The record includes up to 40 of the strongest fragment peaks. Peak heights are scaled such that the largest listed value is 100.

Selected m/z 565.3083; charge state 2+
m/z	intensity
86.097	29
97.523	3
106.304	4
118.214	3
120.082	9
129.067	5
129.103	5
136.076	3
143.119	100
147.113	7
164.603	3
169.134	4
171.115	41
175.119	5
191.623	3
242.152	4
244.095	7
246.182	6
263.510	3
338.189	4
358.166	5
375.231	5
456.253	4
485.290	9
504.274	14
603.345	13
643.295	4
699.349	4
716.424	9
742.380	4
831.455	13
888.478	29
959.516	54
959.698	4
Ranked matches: {"GIAGDLVEEVK": 0.99}
PTMs: none
Monoisotopic mass: 1128.6027 Da
Precursor mass error: -0.5 ppm
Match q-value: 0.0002
Residues whose order the peaks leave open: G1-I2
Ions assigned: 147.113 y1 +K, 246.182 y2 +V, 375.231 y3 +E, 504.274 y4 +E, 603.345 y5 +V, 716.424 y6 +L, 831.455 y7 +D, 888.478 y8 +G, 959.516 y9 +A, 171.115 b2 +GI, 242.152 b3 +A, 129.103 y1-H2O, 143.119 a2, 129.067 int(AG), 244.095 int(AGD), 358.166 int(VEE), 86.097 imm. L/I

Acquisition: The sample was prepared from Arabidopsis thaliana. Sample details: material: seedlings; time: 1 week old; genotype: wild type; treatment: GFP-Trap pull-down; extract: GFP-Trap immunoprecipitate, on-bead digest. Digestion protease: trypsin. Mass spectrometer: Orbitrap Eclipse. Fragmentation method: HCD.